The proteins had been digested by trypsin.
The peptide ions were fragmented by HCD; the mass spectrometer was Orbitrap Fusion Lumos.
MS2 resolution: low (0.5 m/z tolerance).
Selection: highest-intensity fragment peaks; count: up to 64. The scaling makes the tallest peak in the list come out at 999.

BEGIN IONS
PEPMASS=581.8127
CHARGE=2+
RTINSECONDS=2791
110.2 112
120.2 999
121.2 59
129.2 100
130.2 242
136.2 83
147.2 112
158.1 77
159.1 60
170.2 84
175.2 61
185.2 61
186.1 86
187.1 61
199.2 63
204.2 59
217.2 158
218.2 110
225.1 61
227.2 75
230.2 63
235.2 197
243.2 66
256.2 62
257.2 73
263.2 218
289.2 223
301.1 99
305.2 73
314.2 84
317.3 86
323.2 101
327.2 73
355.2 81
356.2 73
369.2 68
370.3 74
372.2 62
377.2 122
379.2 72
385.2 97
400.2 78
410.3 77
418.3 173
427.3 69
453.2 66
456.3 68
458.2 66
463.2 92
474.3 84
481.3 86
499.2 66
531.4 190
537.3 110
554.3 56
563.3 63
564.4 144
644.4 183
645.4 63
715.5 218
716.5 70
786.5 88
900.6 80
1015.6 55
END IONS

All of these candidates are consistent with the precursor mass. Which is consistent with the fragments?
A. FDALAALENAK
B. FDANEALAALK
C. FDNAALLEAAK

C, FDNAALLEAAK.

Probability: 99%
Explained peaks: y1-H2O 129.2, y1-NH3 130.2, y1 147.2, y2 218.2, a2 235.2, b2 263.2, y3 289.2, b3 377.2, y4-H2O 400.2, y4 418.3, y5 531.4, y6 644.4, y6 13C 645.4, y7 715.5, y7 13C 716.5, y8 786.5, y9 900.6, y10 1015.6